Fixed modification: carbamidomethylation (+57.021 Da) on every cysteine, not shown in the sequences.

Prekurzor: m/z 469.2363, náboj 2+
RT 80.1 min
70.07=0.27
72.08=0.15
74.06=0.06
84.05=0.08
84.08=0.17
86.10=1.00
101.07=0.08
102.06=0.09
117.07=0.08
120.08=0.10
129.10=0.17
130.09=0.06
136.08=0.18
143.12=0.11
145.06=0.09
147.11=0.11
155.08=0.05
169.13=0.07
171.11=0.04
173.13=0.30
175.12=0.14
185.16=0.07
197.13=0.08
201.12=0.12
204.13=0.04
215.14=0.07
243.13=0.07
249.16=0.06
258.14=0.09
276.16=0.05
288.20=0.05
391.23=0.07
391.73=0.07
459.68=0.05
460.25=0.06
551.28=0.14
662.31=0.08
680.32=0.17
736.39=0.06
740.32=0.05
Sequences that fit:
1) SGLEFQEK (98%)
Modifications: none; Chemical formula: C41H64N10O15; Theoretical neutral mass: 936.4553 Da; Precursor mass error: +3.0 ppm; Precursor neutral mass: 936.458 Da; Termini: one end was not made by the enzyme; Stretches of unproven order: S1-G2, F5-Q6
Assignments:
147.11: y1
276.16: y2
551.28: y4
680.32: y5
145.06: b2
258.14: b3
662.31: b6
129.10: y1-H2O
130.09: y1-NH3
117.07: a2
143.12: int GL-CO
171.11: int GL
215.14: int LE-CO
243.13: int LE
84.05: immonium E-H2O
84.08: immonium K-NH3
86.10: immonium L/I
101.07: immonium Q
102.06: immonium E
120.08: immonium F

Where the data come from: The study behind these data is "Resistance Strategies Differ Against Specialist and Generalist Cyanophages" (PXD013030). Recorded for this sample: organism: Synechococcus; treatment: cyanophage infection. Enzyme: trypsin. Instrument: Q Exactive; fragmentation: HCD.